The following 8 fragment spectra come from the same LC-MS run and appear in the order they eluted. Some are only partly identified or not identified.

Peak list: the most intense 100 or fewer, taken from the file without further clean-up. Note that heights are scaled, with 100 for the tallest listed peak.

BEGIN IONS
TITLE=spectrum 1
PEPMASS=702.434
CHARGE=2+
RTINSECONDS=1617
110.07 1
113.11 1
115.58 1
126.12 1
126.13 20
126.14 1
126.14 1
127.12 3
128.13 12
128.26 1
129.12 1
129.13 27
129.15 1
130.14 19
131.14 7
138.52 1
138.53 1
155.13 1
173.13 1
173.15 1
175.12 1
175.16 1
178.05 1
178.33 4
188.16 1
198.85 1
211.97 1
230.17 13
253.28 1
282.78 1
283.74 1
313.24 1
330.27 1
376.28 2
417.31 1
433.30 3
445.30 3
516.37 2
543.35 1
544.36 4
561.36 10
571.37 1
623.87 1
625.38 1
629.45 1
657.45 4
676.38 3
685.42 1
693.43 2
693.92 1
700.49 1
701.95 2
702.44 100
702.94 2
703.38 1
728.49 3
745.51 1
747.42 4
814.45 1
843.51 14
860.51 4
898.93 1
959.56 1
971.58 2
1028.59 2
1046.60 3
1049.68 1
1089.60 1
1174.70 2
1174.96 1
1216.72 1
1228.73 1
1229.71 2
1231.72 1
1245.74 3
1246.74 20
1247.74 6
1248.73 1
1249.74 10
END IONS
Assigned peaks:
ion	m/z
y1+	376.28
y2+	433.30
y3+	561.36
y4+	676.38
y5+	747.42
y6+	860.51
y7+	959.56
y8+	1046.60
b2+	445.30
b4+	657.45
b5+	728.49
b6+	843.51
b7+	971.58
b8+	1028.59
y3-H2O+	543.35
a1+	330.27
a2+	417.31
a3+	516.37
a4+	629.45
a5+	700.49
precursor-H2O++	693.43
precursor-NH3++	693.92
precursor++	702.44
whole tag	230.17
tag reporter	126.12
tag reporter	126.13
tag reporter	126.14
tag reporter	127.12
tag reporter	128.13
tag reporter	129.13
tag reporter	130.14
tag reporter	131.14
precursor++ isotope	702.94
Hits:
- K[TMT6plex]SVLADQGK[TMT6plex] 0.95

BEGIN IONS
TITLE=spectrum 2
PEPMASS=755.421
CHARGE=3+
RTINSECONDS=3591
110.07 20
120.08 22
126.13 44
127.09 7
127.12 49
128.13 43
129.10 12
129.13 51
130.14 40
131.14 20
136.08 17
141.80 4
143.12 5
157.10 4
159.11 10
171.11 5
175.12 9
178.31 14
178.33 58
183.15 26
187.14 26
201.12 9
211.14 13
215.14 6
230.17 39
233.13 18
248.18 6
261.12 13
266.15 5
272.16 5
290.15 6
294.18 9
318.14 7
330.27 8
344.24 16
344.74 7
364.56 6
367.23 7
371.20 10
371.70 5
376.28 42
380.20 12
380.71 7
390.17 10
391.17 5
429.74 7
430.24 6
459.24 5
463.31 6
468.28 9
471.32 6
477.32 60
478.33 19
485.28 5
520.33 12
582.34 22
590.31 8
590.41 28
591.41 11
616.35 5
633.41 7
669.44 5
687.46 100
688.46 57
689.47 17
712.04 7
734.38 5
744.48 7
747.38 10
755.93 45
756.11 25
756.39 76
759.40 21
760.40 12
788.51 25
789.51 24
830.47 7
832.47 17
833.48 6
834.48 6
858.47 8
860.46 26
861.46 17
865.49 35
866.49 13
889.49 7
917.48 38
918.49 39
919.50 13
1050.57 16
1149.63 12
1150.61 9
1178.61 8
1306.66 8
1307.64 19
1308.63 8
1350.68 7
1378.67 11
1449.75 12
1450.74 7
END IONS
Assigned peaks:
ion	m/z
y1+	376.28
y2+	477.32
y3+	590.41
y4+	687.46
y4++	344.24
y5+	788.51
b6+	747.38
b7+	860.46
b8+	917.48
b8++	459.24
a7+	832.47
a8+	889.49
int. AVT	272.16
int. GPY	318.14
int. PYE	390.17
immonium Y	136.08
whole tag	230.17
tag reporter	126.13
tag reporter	127.12
tag reporter	128.13
tag reporter	129.13
tag reporter	130.14
tag reporter	131.14
y4++ isotope	344.74
int. PYE isotope	391.17
y2+ isotope	478.33
y3+ isotope	591.41
y4+ isotope	688.46
y4+ 2nd isotope	689.47
y5+ isotope	789.51
b7+ isotope	861.46
b8+ isotope	918.49
b8+ 2nd isotope	919.50
Hits:
- LREQYGLGPYEAVTPLTK[TMT6plex] 0.99

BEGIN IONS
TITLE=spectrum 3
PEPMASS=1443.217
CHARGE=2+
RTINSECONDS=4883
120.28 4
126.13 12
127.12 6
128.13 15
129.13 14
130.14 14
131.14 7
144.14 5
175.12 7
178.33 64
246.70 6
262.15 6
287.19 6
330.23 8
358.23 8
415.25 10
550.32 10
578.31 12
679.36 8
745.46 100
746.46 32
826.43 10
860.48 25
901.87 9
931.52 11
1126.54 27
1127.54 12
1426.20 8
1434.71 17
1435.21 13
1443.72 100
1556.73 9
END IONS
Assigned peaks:
ion	m/z
y1+	175.12
y2+	262.15
y7+	745.46
y8+	860.48
y9+	931.52
b1+	287.19
b2+	358.23
b3+	415.25
b4+	578.31
b5+	679.36
b6+	826.43
b9+	1126.54
b13+	1556.73
a2+	330.23
a4+	550.32
precursor-NH3++	1434.71
tag reporter	126.13
tag reporter	127.12
tag reporter	128.13
tag reporter	129.13
tag reporter	130.14
tag reporter	131.14
y7+ isotope	746.46
b9+ isotope	1127.54
precursor-NH3++ isotope	1435.21
Hits:
- [TMT6plex]-GAGYTFGQDISETFNHAN[Deamidated]GLTLVSR 0.90

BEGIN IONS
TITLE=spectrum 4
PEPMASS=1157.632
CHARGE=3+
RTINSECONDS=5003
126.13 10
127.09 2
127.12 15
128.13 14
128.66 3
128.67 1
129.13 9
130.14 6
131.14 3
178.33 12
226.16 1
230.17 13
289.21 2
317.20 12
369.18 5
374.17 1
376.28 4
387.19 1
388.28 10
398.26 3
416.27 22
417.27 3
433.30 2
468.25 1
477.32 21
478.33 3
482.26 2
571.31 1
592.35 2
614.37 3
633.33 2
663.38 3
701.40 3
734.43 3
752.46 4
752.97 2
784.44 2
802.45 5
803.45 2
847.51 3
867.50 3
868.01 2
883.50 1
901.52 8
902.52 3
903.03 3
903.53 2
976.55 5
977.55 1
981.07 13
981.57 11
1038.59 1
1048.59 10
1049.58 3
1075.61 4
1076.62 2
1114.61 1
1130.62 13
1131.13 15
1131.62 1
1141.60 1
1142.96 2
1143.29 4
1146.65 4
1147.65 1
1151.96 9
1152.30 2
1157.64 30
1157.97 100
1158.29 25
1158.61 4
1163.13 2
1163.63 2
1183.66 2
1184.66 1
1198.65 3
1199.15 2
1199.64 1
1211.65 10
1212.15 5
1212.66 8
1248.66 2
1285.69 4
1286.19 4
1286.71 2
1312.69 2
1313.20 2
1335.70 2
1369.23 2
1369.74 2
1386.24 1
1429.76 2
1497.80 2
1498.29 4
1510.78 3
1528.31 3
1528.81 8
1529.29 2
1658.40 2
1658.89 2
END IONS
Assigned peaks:
ion	m/z
y1+	376.28
y2+	477.32
y3+	592.35
y4+	663.38
y5+	734.43
y6+	847.51
y7+	976.55
y8+	1075.61
y9+	1146.65
y10++	752.46
y12++	867.50
y15++	981.07
y16++	1038.59
y18++	1130.62
y20++	1285.69
y25++	1528.31
b1+	317.20
b2+	416.27
b4+	614.37
b5+	701.40
b6+	802.45
b7+	901.52
b8+	1048.59
b9+	1211.65
b12+	1510.78
b18++	1163.13
b19++	1198.65
b21++	1312.69
b22++	1369.23
b25++	1497.80
b2-H2O+	398.26
b6-H2O+	784.44
b7-H2O+	883.50
a1+	289.21
a2+	388.28
a9+	1183.66
precursor-NH3+++	1151.96
precursor+++	1157.64
int. PTST	387.19
int. PTSTVF	633.33
whole tag	230.17
tag reporter	126.13
tag reporter	127.12
tag reporter	128.13
tag reporter	129.13
tag reporter	130.14
tag reporter	131.14
b2+ isotope	417.27
y2+ isotope	478.33
y10++ isotope	752.97
b6+ isotope	803.45
y12++ isotope	868.01
b7+ isotope	902.52
b7+ 2nd isotope	903.53
y7+ isotope	977.55
y15++ isotope	981.57
b8+ isotope	1049.58
y8+ isotope	1076.62
y18++ isotope	1131.13
y9+ isotope	1147.65
precursor-NH3+++ isotope	1152.30
precursor+++ isotope	1157.97
precursor+++ 2nd isotope	1158.29
b18++ isotope	1163.63
a9+ isotope	1184.66
b19++ isotope	1199.15
b19++ 2nd isotope	1199.64
b9+ isotope	1212.66
y20++ isotope	1286.19
b22++ isotope	1369.74
b25++ isotope	1498.29
y25++ isotope	1528.81
Hits:
- [TMT6plex]-SVPTSTVFYPSDGVATEK[TMT6plex]AVELAAN[Deamidated]TK[TMT6plex] 0.99

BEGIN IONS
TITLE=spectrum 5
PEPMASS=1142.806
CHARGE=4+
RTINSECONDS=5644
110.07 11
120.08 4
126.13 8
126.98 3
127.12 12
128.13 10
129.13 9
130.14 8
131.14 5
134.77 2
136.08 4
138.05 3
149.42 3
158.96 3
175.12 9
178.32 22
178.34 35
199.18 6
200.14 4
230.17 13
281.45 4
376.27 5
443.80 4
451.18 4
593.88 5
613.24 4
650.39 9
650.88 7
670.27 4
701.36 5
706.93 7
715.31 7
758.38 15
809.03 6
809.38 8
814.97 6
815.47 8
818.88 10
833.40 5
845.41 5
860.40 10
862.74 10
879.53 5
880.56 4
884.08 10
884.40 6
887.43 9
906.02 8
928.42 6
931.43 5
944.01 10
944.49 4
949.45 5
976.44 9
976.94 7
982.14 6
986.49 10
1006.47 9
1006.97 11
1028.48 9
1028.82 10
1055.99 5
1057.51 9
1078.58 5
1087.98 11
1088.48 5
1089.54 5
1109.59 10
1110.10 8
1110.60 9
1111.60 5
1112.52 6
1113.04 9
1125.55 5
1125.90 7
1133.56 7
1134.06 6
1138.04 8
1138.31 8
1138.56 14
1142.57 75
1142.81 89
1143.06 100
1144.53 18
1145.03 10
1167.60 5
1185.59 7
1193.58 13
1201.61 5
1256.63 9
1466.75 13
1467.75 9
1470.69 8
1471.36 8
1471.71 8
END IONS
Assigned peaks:
ion	m/z
y1+	175.12
y6+	701.36
y7+	758.38
y8+	887.43
y9+	986.49
y10+	1057.51
y11+	1185.59
y12+	1256.63
y14+	1466.75
b6+	976.44
b14++	949.45
b15++	1006.47
b16++	1087.98
b17++	1144.53
b18+++	809.03
y11-H2O+	1167.60
precursor-H2O++++	1138.04
precursor-NH3++++	1138.31
immonium H	110.07
immonium F	120.08
immonium Y	136.08
whole tag	230.17
tag reporter	126.13
tag reporter	127.12
tag reporter	128.13
tag reporter	129.13
tag reporter	130.14
tag reporter	131.14
b16++ isotope	1088.48
precursor-NH3++++ isotope	1138.56
b17++ isotope	1145.03
y14+ isotope	1467.75
Hits:
- [TMT6plex]-EMQENDASM[Oxidation]RDVVFNYLHATAFQGTPLAQAVEGPSENVR as its M+1 isotope 0.50
- [TMT6plex]-EM[Oxidation]QENDASMRDVVFNYLHATAFQGTPLAQAVEGPSENVR as its M+1 isotope 0.35
Positional isomers that this scan does not fully resolve.

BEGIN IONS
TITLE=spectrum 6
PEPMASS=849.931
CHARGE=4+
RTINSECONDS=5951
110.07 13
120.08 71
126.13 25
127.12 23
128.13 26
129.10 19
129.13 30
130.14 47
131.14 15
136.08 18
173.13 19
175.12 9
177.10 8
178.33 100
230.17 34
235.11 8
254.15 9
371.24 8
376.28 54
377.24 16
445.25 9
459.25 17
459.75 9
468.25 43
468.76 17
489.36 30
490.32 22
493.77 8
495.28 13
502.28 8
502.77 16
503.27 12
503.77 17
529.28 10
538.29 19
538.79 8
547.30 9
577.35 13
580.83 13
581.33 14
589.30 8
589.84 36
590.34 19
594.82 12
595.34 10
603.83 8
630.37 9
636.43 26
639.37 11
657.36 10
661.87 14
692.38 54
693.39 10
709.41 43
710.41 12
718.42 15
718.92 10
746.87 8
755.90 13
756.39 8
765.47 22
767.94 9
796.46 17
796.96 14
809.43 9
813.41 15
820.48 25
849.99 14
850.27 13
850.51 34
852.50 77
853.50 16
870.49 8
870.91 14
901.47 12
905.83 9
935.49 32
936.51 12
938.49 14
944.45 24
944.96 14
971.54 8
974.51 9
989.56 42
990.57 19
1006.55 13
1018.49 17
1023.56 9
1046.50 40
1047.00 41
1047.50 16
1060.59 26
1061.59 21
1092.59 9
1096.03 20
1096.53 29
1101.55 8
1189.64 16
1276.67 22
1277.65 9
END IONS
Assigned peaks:
ion	m/z
y1+	376.28
y2+	489.36
y3+	636.43
y4+	765.47
y5+	852.50
y6+	989.56
y6++	495.28
y7+	1060.59
y8+	1189.64
y8++	595.34
y9+	1276.67
y11++	755.90
y12++	813.41
y13++	870.91
y14++	944.45
y16++	1046.50
y17++	1096.03
b5+	820.48
b6+	935.49
b6++	468.25
b7+	1006.55
b7++	503.77
b8++	547.30
b9++	603.83
y6-H2O+	971.54
y11-H2O++	746.87
b6-H2O++	459.25
b8-H2O++	538.29
b9-H2O++	594.82
int. SF	235.11
immonium H	110.07
immonium F	120.08
whole tag	230.17
tag reporter	126.13
tag reporter	127.12
tag reporter	128.13
tag reporter	129.13
tag reporter	130.14
tag reporter	131.14
b6-H2O++ isotope	459.75
b6++ isotope	468.76
b8-H2O++ isotope	538.79
y5+ isotope	853.50
y14++ isotope	944.96
y6+ isotope	990.57
y16++ isotope	1047.00
y16++ 2nd isotope	1047.50
y7+ isotope	1061.59
y17++ isotope	1096.53
Hits:
- FISDK[TMT6plex]DASIVGFFDDSFSEAHSEFLK[TMT6plex] 0.99

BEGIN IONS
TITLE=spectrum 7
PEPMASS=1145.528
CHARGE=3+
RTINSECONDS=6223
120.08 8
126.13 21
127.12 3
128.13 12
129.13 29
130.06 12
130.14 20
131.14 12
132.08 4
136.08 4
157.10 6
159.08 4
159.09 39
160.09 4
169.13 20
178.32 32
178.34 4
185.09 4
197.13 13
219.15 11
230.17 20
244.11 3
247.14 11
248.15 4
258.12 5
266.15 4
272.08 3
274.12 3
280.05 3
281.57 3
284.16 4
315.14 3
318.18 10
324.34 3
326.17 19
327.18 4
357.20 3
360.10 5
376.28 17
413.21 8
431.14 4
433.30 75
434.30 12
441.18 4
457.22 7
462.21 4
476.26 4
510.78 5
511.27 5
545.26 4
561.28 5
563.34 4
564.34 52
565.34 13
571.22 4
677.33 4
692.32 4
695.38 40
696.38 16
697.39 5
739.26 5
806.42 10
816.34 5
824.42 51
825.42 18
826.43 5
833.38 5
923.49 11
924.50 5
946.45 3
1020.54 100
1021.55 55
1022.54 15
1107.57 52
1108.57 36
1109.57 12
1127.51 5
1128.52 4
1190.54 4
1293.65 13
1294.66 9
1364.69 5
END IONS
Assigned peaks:
ion	m/z
y1+	376.28
y2+	433.30
y3+	564.34
y4+	695.38
y5+	824.42
y6+	923.49
y7+	1020.54
y7++	510.78
y8+	1107.57
y9+	1293.65
y10+	1364.69
b2+	247.14
b3+	318.18
b5+	561.28
b6+	692.32
b10+	1127.51
y5-H2O+	806.42
a2+	219.15
int. SP-CO	157.10
int. GT	159.08
int. PV-CO	169.13
int. SP	185.09
int. PV	197.13
int. WG	244.11
int. AW	258.12
int. SPV-H2O	266.15
int. WS	274.12
int. SPV	284.16
int. AWG	315.14
int. PVE	326.17
int. DED	360.10
int. SPVE	413.21
int. DEDA	431.14
int. PVEM	457.22
immonium F	120.08
immonium Y	136.08
immonium W	159.09
whole tag	230.17
tag reporter	126.13
tag reporter	127.12
tag reporter	128.13
tag reporter	129.13
tag reporter	130.14
tag reporter	131.14
immonium W isotope	160.09
b2+ isotope	248.15
int. PVE isotope	327.18
y2+ isotope	434.30
y3+ isotope	565.34
y4+ isotope	696.38
y4+ 2nd isotope	697.39
y5+ isotope	825.42
y5+ 2nd isotope	826.43
y6+ isotope	924.50
y7+ isotope	1021.55
y7+ 2nd isotope	1022.54
y8+ isotope	1108.57
y8+ 2nd isotope	1109.57
b10+ isotope	1128.52
y9+ isotope	1294.66
Hits:
- VFAWGMGTNYQLGTGQDEDAWSPVEMMGK[TMT6plex] 0.99

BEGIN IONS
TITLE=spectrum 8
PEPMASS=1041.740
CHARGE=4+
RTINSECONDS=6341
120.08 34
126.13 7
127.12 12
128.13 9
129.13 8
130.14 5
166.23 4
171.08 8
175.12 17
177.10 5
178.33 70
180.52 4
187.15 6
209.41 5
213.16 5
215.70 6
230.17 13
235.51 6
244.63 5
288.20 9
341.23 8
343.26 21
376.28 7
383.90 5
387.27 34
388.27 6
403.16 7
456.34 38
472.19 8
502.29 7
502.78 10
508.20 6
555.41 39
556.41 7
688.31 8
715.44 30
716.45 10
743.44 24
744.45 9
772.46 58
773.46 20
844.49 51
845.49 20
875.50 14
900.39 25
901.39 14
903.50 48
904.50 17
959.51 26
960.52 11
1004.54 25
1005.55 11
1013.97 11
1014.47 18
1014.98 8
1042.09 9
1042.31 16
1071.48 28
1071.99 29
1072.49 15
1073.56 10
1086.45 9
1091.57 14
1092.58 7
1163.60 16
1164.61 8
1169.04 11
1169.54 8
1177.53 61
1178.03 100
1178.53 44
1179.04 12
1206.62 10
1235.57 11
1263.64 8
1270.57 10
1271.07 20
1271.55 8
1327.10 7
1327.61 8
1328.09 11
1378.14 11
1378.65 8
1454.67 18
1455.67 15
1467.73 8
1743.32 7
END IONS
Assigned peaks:
ion	m/z
y1+	175.12
y2+	288.20
y3+	387.27
y4+	502.29
y7+	743.44
y8+	844.49
y9+	959.51
y11+	1163.60
y13+	1454.67
y18++	1013.97
y19++	1071.48
y21++	1177.53
y23++	1270.57
y24++	1327.10
b1+	343.26
b2+	456.34
b3+	555.41
b4+	715.44
b5+	772.46
b6+	903.50
b7+	1004.54
b8+	1091.57
b9+	1206.62
b10+	1263.64
b8-H2O+	1073.56
a6+	875.50
int. IV	213.16
immonium F	120.08
whole tag	230.17
tag reporter	126.13
tag reporter	127.12
tag reporter	128.13
tag reporter	129.13
tag reporter	130.14
y3+ isotope	388.27
b3+ isotope	556.41
b4+ isotope	716.45
b5+ isotope	773.46
y8+ isotope	845.49
b6+ isotope	904.50
y9+ isotope	960.52
b7+ isotope	1005.55
y18++ isotope	1014.47
y18++ 2nd isotope	1014.98
y19++ isotope	1071.99
y19++ 2nd isotope	1072.49
b8+ isotope	1092.58
y11+ isotope	1164.61
y21++ isotope	1178.03
y21++ 2nd isotope	1178.53
y21++ 3rd isotope	1179.04
y23++ isotope	1271.07
y24++ isotope	1327.61
y13+ isotope	1455.67
Hits:
- [TMT6plex]-LIVC[Carbamidomethyl]GMTSN[Deamidated]GFTIADPDDRGMLDMC[Carbamidomethyl]GFDTGALDVIR 0.90

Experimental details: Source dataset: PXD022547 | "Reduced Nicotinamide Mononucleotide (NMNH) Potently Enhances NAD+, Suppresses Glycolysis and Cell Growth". Sample from Homo sapiens. Conditions of this sample: material: cultured cells. Digestion enzyme: trypsin. MS2 spectra: HCD, acquired on Orbitrap Fusion Lumos.